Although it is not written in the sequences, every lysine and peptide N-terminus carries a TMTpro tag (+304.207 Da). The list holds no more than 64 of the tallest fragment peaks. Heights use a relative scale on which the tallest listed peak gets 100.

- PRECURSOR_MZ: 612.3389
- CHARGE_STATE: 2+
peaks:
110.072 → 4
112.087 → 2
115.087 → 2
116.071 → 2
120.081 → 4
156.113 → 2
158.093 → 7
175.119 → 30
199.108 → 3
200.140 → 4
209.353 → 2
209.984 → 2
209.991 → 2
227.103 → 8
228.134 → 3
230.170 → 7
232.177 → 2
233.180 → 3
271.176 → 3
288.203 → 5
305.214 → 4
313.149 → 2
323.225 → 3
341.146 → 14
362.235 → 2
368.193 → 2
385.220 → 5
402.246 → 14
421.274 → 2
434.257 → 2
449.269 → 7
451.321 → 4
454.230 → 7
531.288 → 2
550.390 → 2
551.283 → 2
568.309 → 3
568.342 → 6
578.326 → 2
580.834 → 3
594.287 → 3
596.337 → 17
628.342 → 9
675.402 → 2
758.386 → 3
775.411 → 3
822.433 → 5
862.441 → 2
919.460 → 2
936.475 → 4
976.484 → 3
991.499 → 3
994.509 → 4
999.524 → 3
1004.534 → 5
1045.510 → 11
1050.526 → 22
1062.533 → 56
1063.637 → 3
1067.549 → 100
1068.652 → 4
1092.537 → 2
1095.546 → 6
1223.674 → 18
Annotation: 175.119 [y1] | 1223.674 [p] | 596.337 [b3] | 402.246 [y3] | 341.146 [internal PEN] | 628.342 [y5] | 449.269 [b2] | 454.230 [internal PENL] | 158.093 [y1-NH3] | 568.342 [a3] | 385.220 [y3-NH3] | 822.433 [b5] | 288.203 [y2] | 936.475 [b6] | 305.214 [whole tag] | 120.081 [Imm-F] | 758.386 [y6-NH3] | 775.411 [y6] | 271.176 [y2-NH3] | 862.441 [y7] | 112.087 [Imm-R-NH3] | 362.235 [b1] | 421.274 [a2] | 531.288 [y4] | 578.326 [b3-H2O]
Proposed peptides:
#1 GSFPENLR, 99%
PTMs: only the fixed ones
Chemical formula: C48[13C]7H87N13[15N]2O16
Calculated monoisotopic mass: 1222.6631 Da
Error: +0.1 ppm
Backbone bonds with an ion: 7 of 7
From protein: HLA class II histocompatibility antigen gamma chain (CD74, P04233)
Residues: 160-167
Protein's organism: Homo sapiens
Observed mass: 1222.663 Da
Order not shown by the fragments: none

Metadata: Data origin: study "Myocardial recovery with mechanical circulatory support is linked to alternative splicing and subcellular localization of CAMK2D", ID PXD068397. The biological source of the sample is Homo sapiens. The protease used was trypsin. Note that the instrument was Q Exactive HF-X. These are deconvoluted peaks, so an ion of higher charge, the precursor included, can appear at its 1+ m/z.